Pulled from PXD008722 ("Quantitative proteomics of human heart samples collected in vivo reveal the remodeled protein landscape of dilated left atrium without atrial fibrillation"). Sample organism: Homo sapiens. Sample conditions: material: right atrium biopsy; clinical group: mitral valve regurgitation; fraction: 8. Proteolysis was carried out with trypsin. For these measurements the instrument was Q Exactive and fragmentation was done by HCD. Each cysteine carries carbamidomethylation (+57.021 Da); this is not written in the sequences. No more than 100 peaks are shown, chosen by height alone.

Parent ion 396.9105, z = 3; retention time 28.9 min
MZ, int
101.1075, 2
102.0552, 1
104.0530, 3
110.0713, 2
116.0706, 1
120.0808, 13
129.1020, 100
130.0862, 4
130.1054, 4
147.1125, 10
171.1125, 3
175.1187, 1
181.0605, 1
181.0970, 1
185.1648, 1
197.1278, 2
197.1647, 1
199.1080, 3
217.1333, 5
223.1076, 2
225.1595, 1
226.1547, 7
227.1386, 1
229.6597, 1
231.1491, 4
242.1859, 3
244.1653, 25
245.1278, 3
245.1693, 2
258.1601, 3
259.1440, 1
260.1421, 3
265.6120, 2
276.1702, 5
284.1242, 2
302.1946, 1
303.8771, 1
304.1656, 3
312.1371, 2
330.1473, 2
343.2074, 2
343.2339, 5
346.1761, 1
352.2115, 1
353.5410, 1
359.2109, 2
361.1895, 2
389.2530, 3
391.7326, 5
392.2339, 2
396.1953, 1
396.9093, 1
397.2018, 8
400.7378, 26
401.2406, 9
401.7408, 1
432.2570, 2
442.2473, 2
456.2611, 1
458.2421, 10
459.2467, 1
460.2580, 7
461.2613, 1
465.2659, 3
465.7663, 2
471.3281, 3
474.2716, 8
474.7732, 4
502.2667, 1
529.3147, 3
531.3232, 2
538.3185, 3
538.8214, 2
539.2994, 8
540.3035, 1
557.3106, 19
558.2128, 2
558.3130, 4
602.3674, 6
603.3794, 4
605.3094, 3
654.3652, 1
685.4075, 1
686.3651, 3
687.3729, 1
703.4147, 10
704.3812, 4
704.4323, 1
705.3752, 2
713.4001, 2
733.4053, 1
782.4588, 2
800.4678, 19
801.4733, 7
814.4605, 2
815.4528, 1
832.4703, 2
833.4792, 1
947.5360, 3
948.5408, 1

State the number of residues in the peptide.
Length: 10 residues.

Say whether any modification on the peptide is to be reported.
Nope.

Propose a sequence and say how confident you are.
IKFPTMKVPK (0.99)

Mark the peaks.
y1 +K = 147.1125, y2 +P = 244.1653, y3 +V = 343.2339, y4 +K = 471.3281, y5 +M = 602.3674, y6 +T = 703.4147, y6 2+ = 352.2115, y7 +P = 800.4678, y7 2+ = 400.7378, y8 +F = 947.5360, y8 2+ = 474.2716, y9 2+ +K = 538.3185, b2 +IK = 242.1859, b3 +F = 389.2530, y1-H2O = 129.1020, y1-NH3 = 130.0862, y2-H2O = 226.1547, y2-NH3 = 227.1386, y6-H2O = 685.4075, y6-H2O 2+ = 343.2074, y7-H2O = 782.4588, y7-H2O 2+ = 391.7326, y8-H2O 2+ = 465.2659, y9-H2O 2+ = 529.3147, b2-NH3 = 225.1595, precursor 3+ = 396.9093, internal PTM-H2O = 312.1371, internal PTM = 330.1473, internal FPT = 346.1761, internal MKV = 359.2109, internal TMK = 361.1895, internal MKVP = 456.2611, internal PTMK = 458.2421, internal TMKV = 460.2580, internal PTMKV = 557.3106, internal PTMKVP = 654.3652, imm. K = 101.1075, imm. M = 104.0530, imm. F = 120.0808, y1-H2O M+1 = 130.1054, y2 M+1 = 245.1693, y7-H2O 2+ M+1 = 392.2339, y7 2+ M+1 = 401.2406, y7 2+ M+2 = 401.7408, internal PTMK M+1 = 459.2467, internal TMKV M+1 = 461.2613, y8-H2O 2+ M+1 = 465.7663, y8 2+ M+1 = 474.7732, y9 2+ M+1 = 538.8214, internal PTMKV M+1 = 558.3130, y7 M+1 = 801.4733, y8 M+1 = 948.5408